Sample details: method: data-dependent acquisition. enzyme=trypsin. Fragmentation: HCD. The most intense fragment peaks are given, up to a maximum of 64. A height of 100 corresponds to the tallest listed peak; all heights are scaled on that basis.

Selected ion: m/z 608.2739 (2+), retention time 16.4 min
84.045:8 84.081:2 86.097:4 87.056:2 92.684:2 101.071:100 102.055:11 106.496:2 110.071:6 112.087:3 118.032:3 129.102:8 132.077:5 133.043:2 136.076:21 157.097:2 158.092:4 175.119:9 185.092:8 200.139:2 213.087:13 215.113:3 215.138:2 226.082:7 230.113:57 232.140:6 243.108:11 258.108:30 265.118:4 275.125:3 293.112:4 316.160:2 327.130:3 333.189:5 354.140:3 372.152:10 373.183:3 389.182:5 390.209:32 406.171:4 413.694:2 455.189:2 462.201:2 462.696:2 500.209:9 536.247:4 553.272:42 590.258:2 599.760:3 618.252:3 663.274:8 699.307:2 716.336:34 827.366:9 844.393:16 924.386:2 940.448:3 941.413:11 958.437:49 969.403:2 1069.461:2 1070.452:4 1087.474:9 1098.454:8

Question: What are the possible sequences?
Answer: [Carbamidomethyl]-AENQYYGTGR
Certainty: probable
Other contenders: none close

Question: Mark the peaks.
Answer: {"84.045": "imm E-H2O", "87.056": "imm N", "101.071": "a1", "102.055": "imm E", "112.087": "imm R-NH3", "136.076": "imm Y", "158.092": "y1-NH3", "175.119": "y1", "215.113": "y2-NH3", "230.113": "a2", "232.140": "y2", "243.108": "int. NQ", "258.108": "b2", "316.160": "y3-NH3", "333.189": "y3", "354.140": "b3-H2O", "372.152": "b3", "373.183": "y4-NH3", "390.209": "y4", "406.171": "int. NQY", "413.694": "y7-H2O++", "455.189": "int. QYY", "500.209": "b4", "536.247": "y5-NH3", "553.272": "y5", "599.760": "parent-NH3++", "663.274": "b5", "699.307": "y6-NH3", "716.336": "y6", "827.366": "y7-NH3", "844.393": "y7", "941.413": "y8-NH3", "958.437": "y8", "1069.461": "y9-H2O", "1070.452": "y9-NH3", "1087.474": "y9"}

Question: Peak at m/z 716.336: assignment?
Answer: The peak at m/z 716.336 belongs to y6, i.e. the last 6 residues (YYGTGR), charge 1+.

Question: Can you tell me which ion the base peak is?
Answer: mz=101.071; ion=a1; description=the first residue (A), charge 1+, minus CO